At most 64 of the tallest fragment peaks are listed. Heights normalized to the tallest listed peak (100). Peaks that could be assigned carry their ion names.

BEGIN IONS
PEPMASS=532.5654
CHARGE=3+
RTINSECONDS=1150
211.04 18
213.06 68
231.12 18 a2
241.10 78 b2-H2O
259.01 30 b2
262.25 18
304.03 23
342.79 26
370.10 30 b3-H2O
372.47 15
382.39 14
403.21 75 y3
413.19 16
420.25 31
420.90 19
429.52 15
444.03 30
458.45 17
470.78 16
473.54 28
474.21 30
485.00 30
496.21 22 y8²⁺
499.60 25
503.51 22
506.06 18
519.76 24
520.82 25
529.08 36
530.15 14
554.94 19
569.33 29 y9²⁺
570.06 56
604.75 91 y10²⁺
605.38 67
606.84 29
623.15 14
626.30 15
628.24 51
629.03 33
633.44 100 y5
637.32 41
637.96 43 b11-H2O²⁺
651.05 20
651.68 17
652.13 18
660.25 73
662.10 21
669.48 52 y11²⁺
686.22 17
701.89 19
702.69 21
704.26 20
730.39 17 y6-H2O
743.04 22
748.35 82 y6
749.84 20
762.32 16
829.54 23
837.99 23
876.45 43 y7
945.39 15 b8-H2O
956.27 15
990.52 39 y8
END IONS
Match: EEEAM[Oxidation]NKDTEVER
Match confidence: firm, 99%
Mass error: -2.3 ppm
Intensity explained: 38%
Backbone bonds with an ion: 8 of 12
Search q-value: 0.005
Observed mass: 1594.674 Da

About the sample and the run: Sample species: Arabidopsis thaliana. Experimental condition: genotype: DCS5 overexpression (YFP tag); treatment: immunoprecipitation bait DCS5 (YFP tag). Proteins were digested with trypsin. Instrument: Orbitrap Fusion; fragmentation: HCD. Fragment m/z values are accurate only to about 0.5.